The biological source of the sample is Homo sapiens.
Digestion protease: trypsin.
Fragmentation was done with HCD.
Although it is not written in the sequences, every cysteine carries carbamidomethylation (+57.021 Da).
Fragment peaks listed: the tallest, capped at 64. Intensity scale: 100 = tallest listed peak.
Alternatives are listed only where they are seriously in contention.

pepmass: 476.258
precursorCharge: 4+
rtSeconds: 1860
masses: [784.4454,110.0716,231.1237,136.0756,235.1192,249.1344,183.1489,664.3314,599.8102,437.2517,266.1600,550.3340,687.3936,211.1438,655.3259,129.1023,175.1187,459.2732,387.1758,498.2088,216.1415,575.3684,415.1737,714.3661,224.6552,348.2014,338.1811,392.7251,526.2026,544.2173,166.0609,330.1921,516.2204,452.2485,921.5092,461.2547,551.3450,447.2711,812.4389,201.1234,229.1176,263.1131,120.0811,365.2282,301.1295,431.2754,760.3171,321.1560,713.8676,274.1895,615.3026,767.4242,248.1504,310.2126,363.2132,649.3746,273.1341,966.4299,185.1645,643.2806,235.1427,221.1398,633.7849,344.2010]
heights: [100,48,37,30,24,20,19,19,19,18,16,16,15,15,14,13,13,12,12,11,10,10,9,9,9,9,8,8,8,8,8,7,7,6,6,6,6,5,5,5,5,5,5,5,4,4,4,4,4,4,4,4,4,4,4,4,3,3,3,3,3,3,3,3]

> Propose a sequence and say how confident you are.
1. KHPLVEGGYHPHIVYR (99%)

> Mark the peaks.
110.0716 immonium H
136.0756 immonium Y
175.1187 y(1)
183.1489 int PL-CO
201.1234 int VE-CO
211.1438 int PL
229.1176 int VE
235.1192 int HP
248.1504 b(2)-H2O
249.1344 b(2)-NH3
266.1600 b(2)
273.1341 int YH-CO
301.1295 int YH
310.2126 int PLV
321.1560 y(2)-NH3
338.1811 y(2)
344.2010 y(5) 2+
348.2014 int HPL
363.2132 b(3)
392.7251 y(6) 2+
415.1737 int GGYH
437.2517 y(3)
447.2711 int HPLV
459.2732 b(4)-NH3
461.2547 y(7) 2+
550.3340 y(4)
575.3684 b(5)
599.8102 y(10) 2+
655.3259 y(11)-H2O 2+
664.3314 y(11) 2+
687.3936 y(5)
713.8676 y(12) 2+
767.4242 y(6)-NH3
784.4454 y(6)
921.5092 y(7)

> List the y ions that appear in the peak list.
y1, y2, y3, y4, y5, y6, y7, y10, y11 and y12.

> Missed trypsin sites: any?
1 in total, after K1.